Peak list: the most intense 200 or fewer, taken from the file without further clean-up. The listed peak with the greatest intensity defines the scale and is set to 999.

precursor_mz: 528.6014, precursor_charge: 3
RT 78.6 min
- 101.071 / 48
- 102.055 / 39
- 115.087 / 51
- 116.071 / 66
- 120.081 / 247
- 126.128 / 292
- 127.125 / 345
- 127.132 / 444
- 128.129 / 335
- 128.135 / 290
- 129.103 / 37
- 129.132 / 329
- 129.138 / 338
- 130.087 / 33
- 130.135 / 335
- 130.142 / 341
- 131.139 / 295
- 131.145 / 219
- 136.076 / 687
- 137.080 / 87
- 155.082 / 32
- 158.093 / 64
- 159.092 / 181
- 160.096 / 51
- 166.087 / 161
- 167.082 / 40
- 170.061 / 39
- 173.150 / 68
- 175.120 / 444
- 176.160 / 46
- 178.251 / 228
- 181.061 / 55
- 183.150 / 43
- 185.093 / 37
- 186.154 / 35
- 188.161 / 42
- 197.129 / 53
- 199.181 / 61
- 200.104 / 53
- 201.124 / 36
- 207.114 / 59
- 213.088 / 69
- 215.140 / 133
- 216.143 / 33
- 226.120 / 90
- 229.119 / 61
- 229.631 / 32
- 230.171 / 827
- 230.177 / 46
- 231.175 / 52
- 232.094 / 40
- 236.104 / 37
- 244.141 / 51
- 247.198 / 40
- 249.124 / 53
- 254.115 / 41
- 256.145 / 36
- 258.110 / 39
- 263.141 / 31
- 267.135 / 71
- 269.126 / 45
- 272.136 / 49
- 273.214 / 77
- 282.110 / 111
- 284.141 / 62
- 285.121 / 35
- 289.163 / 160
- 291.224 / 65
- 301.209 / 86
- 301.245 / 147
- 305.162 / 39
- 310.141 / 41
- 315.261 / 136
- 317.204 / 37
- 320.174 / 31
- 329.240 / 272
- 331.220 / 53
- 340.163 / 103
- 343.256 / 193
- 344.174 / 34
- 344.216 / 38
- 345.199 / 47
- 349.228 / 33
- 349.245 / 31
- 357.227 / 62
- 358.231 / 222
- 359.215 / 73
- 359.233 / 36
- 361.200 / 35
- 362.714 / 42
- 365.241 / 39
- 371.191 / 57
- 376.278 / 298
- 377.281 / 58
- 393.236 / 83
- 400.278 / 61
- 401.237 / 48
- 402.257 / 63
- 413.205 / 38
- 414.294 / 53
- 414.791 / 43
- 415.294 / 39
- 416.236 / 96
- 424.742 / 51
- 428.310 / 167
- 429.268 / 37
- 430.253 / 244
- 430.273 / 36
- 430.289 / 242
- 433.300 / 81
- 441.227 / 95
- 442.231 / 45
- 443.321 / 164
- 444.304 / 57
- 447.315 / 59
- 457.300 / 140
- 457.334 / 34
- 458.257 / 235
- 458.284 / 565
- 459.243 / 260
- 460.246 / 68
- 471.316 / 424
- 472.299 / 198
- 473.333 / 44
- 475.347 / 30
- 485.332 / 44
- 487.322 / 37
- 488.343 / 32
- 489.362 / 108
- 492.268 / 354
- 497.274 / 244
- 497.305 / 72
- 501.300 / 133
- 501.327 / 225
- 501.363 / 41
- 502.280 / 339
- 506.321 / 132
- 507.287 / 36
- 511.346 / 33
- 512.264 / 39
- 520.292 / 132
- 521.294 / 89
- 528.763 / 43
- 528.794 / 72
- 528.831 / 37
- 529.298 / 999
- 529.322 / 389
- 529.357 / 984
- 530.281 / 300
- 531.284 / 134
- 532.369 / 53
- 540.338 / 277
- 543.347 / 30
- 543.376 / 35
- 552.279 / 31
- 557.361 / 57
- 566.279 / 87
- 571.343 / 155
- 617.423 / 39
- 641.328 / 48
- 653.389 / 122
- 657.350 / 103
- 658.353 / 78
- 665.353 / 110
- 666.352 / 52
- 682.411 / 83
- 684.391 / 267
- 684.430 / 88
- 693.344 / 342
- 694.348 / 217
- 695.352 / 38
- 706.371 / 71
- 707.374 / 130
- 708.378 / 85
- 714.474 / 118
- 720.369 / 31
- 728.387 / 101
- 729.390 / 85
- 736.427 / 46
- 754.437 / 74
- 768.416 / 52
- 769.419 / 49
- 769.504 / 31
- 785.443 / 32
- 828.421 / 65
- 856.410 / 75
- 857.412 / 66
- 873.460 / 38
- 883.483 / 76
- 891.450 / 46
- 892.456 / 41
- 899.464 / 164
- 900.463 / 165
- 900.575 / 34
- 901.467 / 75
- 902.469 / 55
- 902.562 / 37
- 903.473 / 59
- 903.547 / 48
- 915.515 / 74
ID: (tmt)-NDAYYAQAPWR
Conf.: 0.99
Molecular formula: C70[13C]4H103N18[15N]O20
Intensity explained: 36%
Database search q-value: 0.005
Protein's organism: Desulfitobacterium hafniense
Measured neutral mass: 1582.782 Da
Order taken from the database: Q7-A8
Annotation:
Q immonium	101.07
reporter ion	126.13
reporter ion	127.13
reporter ion	127.13
reporter ion	128.13
reporter ion	128.14
reporter ion	129.13
reporter ion	129.14
reporter ion	130.14
reporter ion	130.14
reporter ion	131.14
reporter ion	131.15
Y immonium	136.08
Y immonium isotope	137.08
y1-NH3	158.09
W immonium	159.09
W immonium isotope	160.10
y1	175.12
y3²⁺	229.63
whole tag	230.17
whole tag isotope	231.18
y2-NH3	344.17
b1	344.22
y2	361.20
y3	458.26
b2	459.24
b2 isotope	460.25
a3	502.28
b3-H2O	512.26
b3	530.28
b3 isotope	531.28
y5	657.35
y5 isotope	658.35
a4	665.35
a4 isotope	666.35
b4	693.34
b4 isotope	694.35
b4 2nd isotope	695.35
y6	728.39
y6 isotope	729.39
b5	856.41
b5 isotope	857.41
y7	891.45
y7 isotope	892.46

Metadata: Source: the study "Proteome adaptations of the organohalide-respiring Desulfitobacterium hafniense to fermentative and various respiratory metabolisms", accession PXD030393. Species sampled: Desulfitobacterium hafniense DCB-2. Experimental condition: strain: DCB-2; material: cells; extract: OFF-Gel peptide fraction; fraction: 06. The proteins underwent trypsin digestion. The instrument was Orbitrap Fusion Lumos, and the fragmentation method was HCD.